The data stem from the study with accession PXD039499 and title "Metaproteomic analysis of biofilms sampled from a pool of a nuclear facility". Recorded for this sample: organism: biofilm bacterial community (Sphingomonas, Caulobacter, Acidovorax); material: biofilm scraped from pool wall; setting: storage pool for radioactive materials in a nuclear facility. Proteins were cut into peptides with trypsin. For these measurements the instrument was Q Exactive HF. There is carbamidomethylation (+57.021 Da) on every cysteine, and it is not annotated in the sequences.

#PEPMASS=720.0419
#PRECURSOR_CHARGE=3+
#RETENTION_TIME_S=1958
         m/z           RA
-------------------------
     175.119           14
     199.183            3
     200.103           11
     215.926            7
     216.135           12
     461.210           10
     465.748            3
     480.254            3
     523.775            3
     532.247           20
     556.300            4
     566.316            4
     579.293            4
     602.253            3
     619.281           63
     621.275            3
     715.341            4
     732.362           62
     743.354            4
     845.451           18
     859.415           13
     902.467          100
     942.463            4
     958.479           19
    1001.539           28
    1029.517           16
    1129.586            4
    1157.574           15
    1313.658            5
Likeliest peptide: SKPVSGSSEVAQVGIISANGDR
Posterior probability: 99%
Elemental formula: C89H152N28O34
Cleavages seen: 13 of 21
Residues the ladder does not order: S1-K2, P3-G6, S7-E9, N19-D21
Matched peaks:
- 175.119: y1
- 461.210: y4
- 532.247: y5
- 619.281: y6
- 732.362: y7
- 845.451: y8
- 902.467: y9
- 1001.539: y10
- 1129.586: y11
- 216.135: b2
- 556.300: b6
- 859.415: b9
- 958.479: b10
- 1029.517: b11
- 1157.574: b12
- 579.293: b12++
- 1313.658: b14
- 602.253: y6-NH3
- 715.341: y7-NH3
- 200.103: int(AQ)